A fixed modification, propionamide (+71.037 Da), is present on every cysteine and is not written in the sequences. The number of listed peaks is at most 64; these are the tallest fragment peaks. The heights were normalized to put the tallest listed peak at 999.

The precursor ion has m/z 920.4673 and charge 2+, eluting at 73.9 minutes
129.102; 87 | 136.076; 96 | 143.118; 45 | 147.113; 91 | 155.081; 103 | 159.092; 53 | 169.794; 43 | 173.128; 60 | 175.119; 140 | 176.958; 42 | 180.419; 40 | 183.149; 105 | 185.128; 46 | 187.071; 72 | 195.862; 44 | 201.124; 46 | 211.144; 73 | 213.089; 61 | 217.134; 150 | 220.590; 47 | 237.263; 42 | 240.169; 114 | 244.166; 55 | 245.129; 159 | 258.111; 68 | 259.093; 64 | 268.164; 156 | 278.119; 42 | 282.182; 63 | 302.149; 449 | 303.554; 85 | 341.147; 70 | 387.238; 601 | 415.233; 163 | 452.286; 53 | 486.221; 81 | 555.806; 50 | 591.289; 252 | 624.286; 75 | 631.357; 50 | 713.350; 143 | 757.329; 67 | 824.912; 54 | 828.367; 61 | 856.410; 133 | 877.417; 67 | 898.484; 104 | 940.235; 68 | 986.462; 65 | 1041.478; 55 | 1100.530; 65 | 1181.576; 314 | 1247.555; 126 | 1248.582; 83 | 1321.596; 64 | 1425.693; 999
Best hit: FPGIPFPLDAAVECHR (confidence 0.90)
Mods: only the fixed ones
Chemical formula: C85H126N22O22S
Calculated mass: 1838.9138 Da
Precursor error: +3.4 ppm
Share of listed intensity explained: 62%
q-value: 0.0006
Source protein: Hemopexin (HPX, Q3SZV7)
Residues: 137-152
Precursor neutral mass: 1838.920 Da
Peaks accounted for: 155.081: internal-PG; 175.119: y1; 183.149: internal-IP-CO; 187.071: internal-DA; 211.144: internal-IP; 217.134: a2; 245.129: b2; 268.164: internal-PGI; 302.149: b3; 387.238: a4; 415.233: b4; 486.221: y3; 591.289: y10++; 713.350: y12++; 856.410: y7; 1181.576: y10; 1425.693: y12

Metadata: The sample analysed here came from Bos taurus. The sample: strain: German Holstein; material: kidney cortex and medulla; medium: total mixed ration, 15% crude protein. enzyme=trypsin. Data were collected on Q Exactive HF.